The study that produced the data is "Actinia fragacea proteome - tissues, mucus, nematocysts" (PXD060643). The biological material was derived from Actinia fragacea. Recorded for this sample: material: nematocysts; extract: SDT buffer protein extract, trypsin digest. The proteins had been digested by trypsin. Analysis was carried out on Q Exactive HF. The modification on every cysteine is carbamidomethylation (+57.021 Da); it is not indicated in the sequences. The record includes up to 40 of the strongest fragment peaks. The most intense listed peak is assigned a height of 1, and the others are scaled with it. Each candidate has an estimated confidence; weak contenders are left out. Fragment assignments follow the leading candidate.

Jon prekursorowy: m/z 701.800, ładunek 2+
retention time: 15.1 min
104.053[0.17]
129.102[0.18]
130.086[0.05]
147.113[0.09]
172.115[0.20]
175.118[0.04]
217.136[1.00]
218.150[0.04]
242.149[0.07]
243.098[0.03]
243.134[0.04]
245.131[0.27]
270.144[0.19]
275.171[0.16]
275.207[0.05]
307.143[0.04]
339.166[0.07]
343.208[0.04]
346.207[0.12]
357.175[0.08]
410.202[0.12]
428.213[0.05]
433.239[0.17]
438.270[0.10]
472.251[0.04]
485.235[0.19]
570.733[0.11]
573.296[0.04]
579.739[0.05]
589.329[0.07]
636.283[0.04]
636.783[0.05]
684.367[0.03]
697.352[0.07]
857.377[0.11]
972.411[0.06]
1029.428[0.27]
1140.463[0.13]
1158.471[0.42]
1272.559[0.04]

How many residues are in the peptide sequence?
12 residues.

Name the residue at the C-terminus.
Lysine (K)

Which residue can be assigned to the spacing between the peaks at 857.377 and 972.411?
A difference of 115.034 is observed; it matches aspartate (D), residue mass 115.027.

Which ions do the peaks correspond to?
104.053  imm. M
129.102  y1-H2O
130.086  y1-NH3
147.113  y1
217.136  a2
243.134  internal IE
245.131  b2
275.207  y2
438.270  y3
570.733  y10-H2O(2+)
579.739  y10(2+)
636.283  y11(2+)
636.783  y11(2+)+i
697.352  y6
857.377  y7
972.411  y8
1029.428  y9
1140.463  y10-H2O
1158.471  y10

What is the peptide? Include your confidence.
MIEGDCSGDYKK [confident]

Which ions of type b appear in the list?
b2.

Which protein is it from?
Annexin (LOC116308481, A0A6P8JAL5, Actinia tenebrosa), residues 511 to 522.

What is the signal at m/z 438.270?
At m/z 438.270: y3, corresponding to the last 3 residues (YKK), charge 1+.